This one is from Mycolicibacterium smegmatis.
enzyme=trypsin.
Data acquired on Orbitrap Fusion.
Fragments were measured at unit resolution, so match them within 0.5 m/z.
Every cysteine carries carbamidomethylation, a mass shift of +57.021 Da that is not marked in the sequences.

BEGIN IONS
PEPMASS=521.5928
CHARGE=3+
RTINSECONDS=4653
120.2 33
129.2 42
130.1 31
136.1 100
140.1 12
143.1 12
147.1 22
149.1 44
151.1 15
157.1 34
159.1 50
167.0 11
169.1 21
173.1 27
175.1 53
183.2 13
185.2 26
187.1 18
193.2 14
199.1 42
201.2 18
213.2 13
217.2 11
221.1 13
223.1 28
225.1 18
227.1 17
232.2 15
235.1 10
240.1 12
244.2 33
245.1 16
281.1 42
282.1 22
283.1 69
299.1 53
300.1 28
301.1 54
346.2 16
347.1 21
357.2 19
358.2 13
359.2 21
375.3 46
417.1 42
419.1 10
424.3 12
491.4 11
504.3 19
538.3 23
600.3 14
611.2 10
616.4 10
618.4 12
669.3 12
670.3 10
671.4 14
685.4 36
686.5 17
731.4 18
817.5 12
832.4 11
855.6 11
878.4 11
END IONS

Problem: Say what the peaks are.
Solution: 175.1 = y1 +R, 685.4 = y5, 832.4 = y6 +F, 417.1 = y6^2, 538.3 = y9^2 +GAD, 616.4 = b6, 731.4 = b7 +D, 878.4 = b8 +F, 157.1 = y1-H2O, 504.3 = y4-H2O, 375.3 = y3 or b3, 120.2 = immonium F, 136.1 = immonium Y, 686.5 = y5 M+1

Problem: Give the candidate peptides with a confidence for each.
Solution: MDKLGADFYFTVR
Est. probability: 0.99

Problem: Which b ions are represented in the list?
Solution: b6, b7 and b8.

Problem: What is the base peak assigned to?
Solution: m/z 136.1 is immonium Y: the immonium ion of tyrosine.